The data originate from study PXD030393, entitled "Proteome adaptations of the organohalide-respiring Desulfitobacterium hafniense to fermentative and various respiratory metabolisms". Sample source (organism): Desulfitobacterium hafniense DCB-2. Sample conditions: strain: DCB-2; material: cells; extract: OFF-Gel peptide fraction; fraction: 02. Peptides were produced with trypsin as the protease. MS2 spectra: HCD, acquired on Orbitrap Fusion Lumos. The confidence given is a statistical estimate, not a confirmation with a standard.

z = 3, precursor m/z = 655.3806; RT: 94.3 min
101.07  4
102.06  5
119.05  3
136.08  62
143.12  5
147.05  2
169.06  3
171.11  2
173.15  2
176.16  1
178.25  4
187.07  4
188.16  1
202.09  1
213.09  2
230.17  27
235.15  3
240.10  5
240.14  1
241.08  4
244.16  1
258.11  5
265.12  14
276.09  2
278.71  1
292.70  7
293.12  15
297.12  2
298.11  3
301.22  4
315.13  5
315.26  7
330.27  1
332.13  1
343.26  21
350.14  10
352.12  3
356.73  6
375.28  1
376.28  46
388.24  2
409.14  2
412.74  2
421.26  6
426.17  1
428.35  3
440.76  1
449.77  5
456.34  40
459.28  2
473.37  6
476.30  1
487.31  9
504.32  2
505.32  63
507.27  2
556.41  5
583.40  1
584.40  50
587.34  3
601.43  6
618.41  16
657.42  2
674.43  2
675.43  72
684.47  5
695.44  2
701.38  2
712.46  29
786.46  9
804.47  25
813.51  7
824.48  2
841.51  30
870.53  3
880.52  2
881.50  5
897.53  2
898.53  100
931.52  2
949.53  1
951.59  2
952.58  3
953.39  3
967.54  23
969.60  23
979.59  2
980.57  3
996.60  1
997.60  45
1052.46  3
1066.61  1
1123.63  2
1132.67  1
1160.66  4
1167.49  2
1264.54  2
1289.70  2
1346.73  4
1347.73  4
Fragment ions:
  101.07 immonium Q
  102.06 immonium E
  136.08 immonium Y
  143.12 int GL-CO
  169.06 int EG-H2O
  171.11 int GL
  187.07 int EG
  230.17 tag ion
  240.10 int QE-H2O
  244.16 y2-H2O 2+
  258.11 int QE
  265.12 int YE-CO
  293.12 int YE
  297.12 int QEG-H2O
  315.13 int QEG
  315.26 a1
  332.13 int YEG-H2O
  343.26 b1
  350.14 int YEG
  376.28 y1
  428.35 a2
  456.34 b2
  487.31 y2-H2O
  505.32 y2
  556.41 a3
  584.40 b3
  618.41 y3
  657.42 y4-H2O
  675.43 y4
  684.47 a4
  695.44 b4-NH3
  712.46 b4
  786.46 y5-H2O
  804.47 y5
  813.51 a5
  824.48 b5-NH3
  841.51 b5
  870.53 a6
  880.52 b6-H2O
  881.50 b6-NH3
  898.53 b6
  949.53 y6-H2O
  967.54 y6
  969.60 a7
  979.59 b7-H2O
  980.57 b7-NH3
  997.60 b7
  1066.61 y7
  1123.63 y8
  1132.67 a8
  1160.66 b8
  1289.70 b9
  1346.73 b10
  1347.73 b10 13C
First choice: (tmt)-LLQQEGVYEGLEK(tmt)
Estimated probability: 0.99
Error: +8.5 ppm
Matched intensity: 88%
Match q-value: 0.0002
Taxon: Desulfitobacterium hafniense
Precursor neutral mass: 1963.120 Da